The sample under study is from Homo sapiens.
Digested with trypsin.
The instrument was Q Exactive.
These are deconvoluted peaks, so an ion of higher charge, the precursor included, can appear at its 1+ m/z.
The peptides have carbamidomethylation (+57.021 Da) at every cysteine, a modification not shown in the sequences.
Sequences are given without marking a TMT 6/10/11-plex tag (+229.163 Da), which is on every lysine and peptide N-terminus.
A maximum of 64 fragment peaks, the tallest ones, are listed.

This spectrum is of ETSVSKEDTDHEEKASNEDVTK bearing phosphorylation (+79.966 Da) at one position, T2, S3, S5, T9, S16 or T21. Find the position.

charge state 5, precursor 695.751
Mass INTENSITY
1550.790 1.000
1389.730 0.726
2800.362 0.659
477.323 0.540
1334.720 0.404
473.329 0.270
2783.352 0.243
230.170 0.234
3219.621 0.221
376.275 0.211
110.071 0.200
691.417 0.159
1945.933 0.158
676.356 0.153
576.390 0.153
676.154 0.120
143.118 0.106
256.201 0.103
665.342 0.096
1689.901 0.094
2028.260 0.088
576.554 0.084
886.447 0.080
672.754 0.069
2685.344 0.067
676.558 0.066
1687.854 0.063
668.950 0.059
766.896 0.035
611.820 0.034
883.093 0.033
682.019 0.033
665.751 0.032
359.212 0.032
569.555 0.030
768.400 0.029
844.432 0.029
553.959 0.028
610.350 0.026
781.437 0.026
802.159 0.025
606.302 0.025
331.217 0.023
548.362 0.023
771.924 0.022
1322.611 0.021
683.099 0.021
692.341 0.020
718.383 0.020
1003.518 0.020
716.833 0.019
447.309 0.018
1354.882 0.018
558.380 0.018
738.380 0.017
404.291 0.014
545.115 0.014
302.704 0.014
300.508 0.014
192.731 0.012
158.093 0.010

On the basis of y2 at 477.323, y3 at 576.390 and y4 at 691.417, the site that fits is S16, not T21. Putting the modification on S16 matches b10 at 1550.790, b11 at 1687.854 and b13 at 1945.933; putting it on T9 does not. For b8 at 1334.720, b10 at 1550.790 and b13 at 1945.933, S16 gives a match and placement on S5 gives none. Modification site S16, peptide ETSVSKEDTDHEEKAS[+79.9663]NEDVTK.

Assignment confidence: 99%
Fragment matches:
376.275 y1
477.323 y2
576.390 y3
691.417 y4
359.212 b1
610.350 b7²⁺
1334.720 b8
718.383 b9²⁺
1550.790 b10
1687.854 b11
844.432 b11²⁺
606.302 b12³⁺
1945.933 b13
768.400 b14³⁺
558.380 y3-H2O
1003.518 y7-H3PO4
1689.901 y11-H3PO4
766.896 b10-H2O²⁺
331.217 a1
676.154 precursor-H3PO4⁵⁺
692.341 precursor-NH3⁵⁺
110.071 H immonium
230.170 intact tag
676.356 precursor-H3PO4⁵⁺ M+1
676.558 precursor-H3PO4⁵⁺ M+2